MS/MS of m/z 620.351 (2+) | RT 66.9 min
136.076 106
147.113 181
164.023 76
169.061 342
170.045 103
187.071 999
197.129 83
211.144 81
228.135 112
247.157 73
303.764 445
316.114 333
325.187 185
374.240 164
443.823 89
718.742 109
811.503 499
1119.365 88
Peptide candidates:
1. (+42.01)-SGELPLNINIK (almost certain, 99%)
Modifications: acetylation on the N-terminus | Formula: C55H94N14O18 | Theoretical neutral mass: 1238.6871 Da | Share of listed intensity explained: 71% | Protein match: Sidoreflexin (SFXN1, A0A9L0R0H0) | Species: Equus caballus
Peak assignments:
mz,ion
147.113,y1 +K
374.240,y3 +NI
811.503,y7
187.071,b2 +(+42.01)-SG
316.114,b3 +E
169.061,b2-H2O
211.144,internal-LP
228.135,internal-LN
325.187,internal-PLN

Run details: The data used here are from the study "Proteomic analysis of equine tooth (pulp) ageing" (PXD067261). Organism: Equus caballus. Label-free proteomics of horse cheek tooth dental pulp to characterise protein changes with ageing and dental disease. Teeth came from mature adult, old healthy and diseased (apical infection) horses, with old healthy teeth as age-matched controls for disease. Sample details: material: dental pulp of cheek tooth; extract: guanidine hydrochloride extract. Cleaved with trypsin. MS instrument: Q Exactive HF.